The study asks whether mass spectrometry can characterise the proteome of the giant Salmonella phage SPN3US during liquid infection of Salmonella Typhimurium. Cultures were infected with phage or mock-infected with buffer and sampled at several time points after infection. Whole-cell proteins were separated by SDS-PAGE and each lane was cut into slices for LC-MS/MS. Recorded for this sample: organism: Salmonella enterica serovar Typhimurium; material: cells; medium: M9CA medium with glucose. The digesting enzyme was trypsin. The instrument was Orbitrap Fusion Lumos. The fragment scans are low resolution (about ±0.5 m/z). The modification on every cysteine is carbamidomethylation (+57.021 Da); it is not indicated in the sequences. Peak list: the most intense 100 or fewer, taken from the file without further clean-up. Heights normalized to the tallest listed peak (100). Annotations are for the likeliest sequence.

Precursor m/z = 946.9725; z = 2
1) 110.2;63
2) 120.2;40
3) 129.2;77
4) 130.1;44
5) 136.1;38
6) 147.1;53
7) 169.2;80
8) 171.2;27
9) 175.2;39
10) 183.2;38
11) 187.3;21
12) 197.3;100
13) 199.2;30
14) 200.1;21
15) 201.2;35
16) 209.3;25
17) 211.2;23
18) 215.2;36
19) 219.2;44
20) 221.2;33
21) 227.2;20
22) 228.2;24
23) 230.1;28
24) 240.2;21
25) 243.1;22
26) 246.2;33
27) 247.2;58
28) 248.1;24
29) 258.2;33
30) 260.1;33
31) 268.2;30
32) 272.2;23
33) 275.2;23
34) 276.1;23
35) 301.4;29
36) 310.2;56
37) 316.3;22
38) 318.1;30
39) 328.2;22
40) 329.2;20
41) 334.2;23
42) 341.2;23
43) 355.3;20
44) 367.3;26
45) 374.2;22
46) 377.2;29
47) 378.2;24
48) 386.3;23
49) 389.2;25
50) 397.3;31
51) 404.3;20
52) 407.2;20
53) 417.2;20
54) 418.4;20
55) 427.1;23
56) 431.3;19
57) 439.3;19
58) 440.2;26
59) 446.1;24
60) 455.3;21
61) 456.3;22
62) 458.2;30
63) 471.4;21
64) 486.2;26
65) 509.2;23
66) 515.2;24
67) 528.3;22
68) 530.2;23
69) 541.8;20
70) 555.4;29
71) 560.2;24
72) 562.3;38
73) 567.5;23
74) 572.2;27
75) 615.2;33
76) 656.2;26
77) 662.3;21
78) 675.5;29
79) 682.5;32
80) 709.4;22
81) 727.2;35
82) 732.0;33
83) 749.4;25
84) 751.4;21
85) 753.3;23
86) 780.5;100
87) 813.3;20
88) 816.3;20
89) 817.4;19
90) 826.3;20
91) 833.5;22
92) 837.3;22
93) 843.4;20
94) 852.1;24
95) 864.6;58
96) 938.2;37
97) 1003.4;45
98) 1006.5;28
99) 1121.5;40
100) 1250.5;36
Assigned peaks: 147.1: y1 +K | 310.2: y2 +Y | 397.3: y3 +S | 555.4: y5 +GT | 656.2: y6 +T | 864.6: y8 +HA | 1006.5: y10 +AA | 1121.5: y11 +D | 1250.5: y12 +E | 682.5: y13²⁺ +I | 732.0: y14²⁺ +V | 780.5: y15²⁺ +P | 221.2: b2 +YG | 334.2: b3 +I | 431.3: b4 +P | 530.2: b5 +V | 129.2: y1-H2O | 709.4: y7-H2O | 316.3: b3-H2O | 938.2: precursor-H2O²⁺ | 110.2: imm(H)
Interpretation: YGIPVIEDAAHATGTSYK
Assignment confidence: 99%
Bonds covered: 13 of 17; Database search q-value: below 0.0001; Neutral mass: 1891.930 Da